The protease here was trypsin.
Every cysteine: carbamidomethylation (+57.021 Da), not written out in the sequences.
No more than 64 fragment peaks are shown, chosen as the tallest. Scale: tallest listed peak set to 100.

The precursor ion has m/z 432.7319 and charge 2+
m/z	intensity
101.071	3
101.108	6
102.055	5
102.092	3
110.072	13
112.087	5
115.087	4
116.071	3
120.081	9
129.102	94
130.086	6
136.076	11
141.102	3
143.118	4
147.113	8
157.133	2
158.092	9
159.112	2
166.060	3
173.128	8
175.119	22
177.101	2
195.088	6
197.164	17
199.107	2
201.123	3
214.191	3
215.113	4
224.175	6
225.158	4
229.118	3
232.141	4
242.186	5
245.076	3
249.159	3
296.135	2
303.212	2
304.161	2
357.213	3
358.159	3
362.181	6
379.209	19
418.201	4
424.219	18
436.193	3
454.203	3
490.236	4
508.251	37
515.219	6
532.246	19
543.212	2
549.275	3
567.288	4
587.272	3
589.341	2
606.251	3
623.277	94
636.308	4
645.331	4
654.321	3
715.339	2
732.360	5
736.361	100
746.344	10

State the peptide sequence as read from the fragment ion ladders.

The uncharged mass of the precursor at m/z 432.7319 (2+) is 863.449 Da.

y ladder (C-terminus first), start = water + proton (19.018):
y1 175.119: +156.101 = R
y2 232.141: +57.022 = G
y3 379.209: +147.068 = F
y4 508.251: +129.042 = E
y5 623.277: +115.026 = D
y6 736.361: +113.084 = L/I
Mass difference, last y ion to MH+: 128.10 = K

Reading the b ions from the N-terminus, with a proton (1.007) as the start:
b2 242.186: +241.179 = a gap (could be K + L/I, in either order)
b3 357.213: +115.027 = D

Peptide: KLDEFGR | calculated mass: 863.450 Da. These steps cannot tell L from I.

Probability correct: 99%
Assigned peaks: 101.108 a1 | 102.055 immonium E | 112.087 immonium R-NH3 | 120.081 immonium F | 158.092 y1-NH3 | 175.119 y1 | 201.123 int LD-CO | 214.191 a2 | 215.113 y2-NH3 | 224.175 b2-H2O | 225.158 b2-NH3 | 229.118 int LD | 232.141 y2 | 242.186 b2 | 245.076 int DE | 357.213 b3 | 358.159 int LDE | 362.181 y3-NH3 | 379.209 y3 | 424.219 prec-NH3++ | 490.236 y4-H2O | 508.251 y4 | 606.251 y5-NH3 | 623.277 y5 | 736.361 y6
Probable second peptide in the scan: GHTTGLSLNNER/3 at m/z 433.55, with 195.088 b2 | 296.135 b3 | 304.161 y2 | 418.201 y3 | 454.203 b5 | 532.246 y4 | 567.288 b6 | 645.331 y5 | 654.321 b7 | 732.360 y6